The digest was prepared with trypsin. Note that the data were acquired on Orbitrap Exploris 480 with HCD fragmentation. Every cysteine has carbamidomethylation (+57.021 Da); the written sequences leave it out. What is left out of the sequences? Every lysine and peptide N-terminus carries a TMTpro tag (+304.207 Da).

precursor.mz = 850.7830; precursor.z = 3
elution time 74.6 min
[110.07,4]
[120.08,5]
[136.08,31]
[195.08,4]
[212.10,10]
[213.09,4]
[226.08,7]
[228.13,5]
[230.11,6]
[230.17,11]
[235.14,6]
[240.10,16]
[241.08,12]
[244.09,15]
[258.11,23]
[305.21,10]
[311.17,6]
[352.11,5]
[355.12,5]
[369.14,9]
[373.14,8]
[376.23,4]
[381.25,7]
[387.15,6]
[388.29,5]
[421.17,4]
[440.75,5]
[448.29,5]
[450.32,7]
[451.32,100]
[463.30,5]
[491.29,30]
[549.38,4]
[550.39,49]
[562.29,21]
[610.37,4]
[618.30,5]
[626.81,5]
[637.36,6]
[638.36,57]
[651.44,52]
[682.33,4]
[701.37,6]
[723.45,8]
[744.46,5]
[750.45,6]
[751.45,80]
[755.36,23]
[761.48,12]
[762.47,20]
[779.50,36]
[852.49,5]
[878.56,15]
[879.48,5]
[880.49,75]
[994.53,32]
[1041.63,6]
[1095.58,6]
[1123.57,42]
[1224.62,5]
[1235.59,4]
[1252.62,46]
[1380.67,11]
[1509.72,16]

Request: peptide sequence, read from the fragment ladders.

The precursor ion at m/z 850.7830 carries charge 3+, so its neutral mass is 2549.327 Da.

y ladder, starting at 19.018 for water plus a proton, read from the C-terminus:
y1 451.32: +432.30 = K(+304.21)
y2 550.39: +99.07 = V
y3 651.44: +101.05 = T
y4 779.50: +128.06 = Q
y5 878.56: +99.06 = V
y6 1041.63: +163.07 = Y
From the last y ion up to MH+: 1508.70 = a gap, not read here

The b series is read from the N-terminus and starts from a proton (1.007):
b1 491.29: +490.28 = W with the terminal +304.21
b2 638.36: +147.07 = F
b3 751.45: +113.09 = L/I
b4 880.49: +129.04 = E
b5 994.53: +114.04 = N
b6 1123.57: +129.04 = E
b7 1252.62: +129.05 = E
b8 1380.67: +128.05 = Q
b9 1509.72: +129.05 = E

Record: peptide WFIENEEQEYVQTVK, matched; mass 2549.330 Da, calculated. Telling L from I takes more than these masses.

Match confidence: 99%
Annotated peaks: imm(F) 120.08, imm(Y) 136.08, int QT-H2O 212.10, int EN-H2O 226.08, int VQ 228.13, int QT 230.11, int EQ-H2O 240.10, int EN 244.09, int EQ 258.11, intact tag 305.21, int ENE-H2O 355.12, int EEQ-H2O 369.14, int ENE 373.14, y4-H2O++ 381.25, int EEQ 387.15, int QEY 421.17, y1 451.32, a1 463.30, b1 491.29, y2 550.39, a2 610.37, b2 638.36, y3 651.44, a3 723.45, b3 751.45, y4-H2O 761.48, y4-NH3 762.47, y4 779.50, a4 852.49, y5 878.56, b4 880.49, b5 994.53, y6 1041.63, a6 1095.58, b6 1123.57, a7 1224.62, b7-NH3 1235.59, b7 1252.62, b8 1380.67, b9 1509.72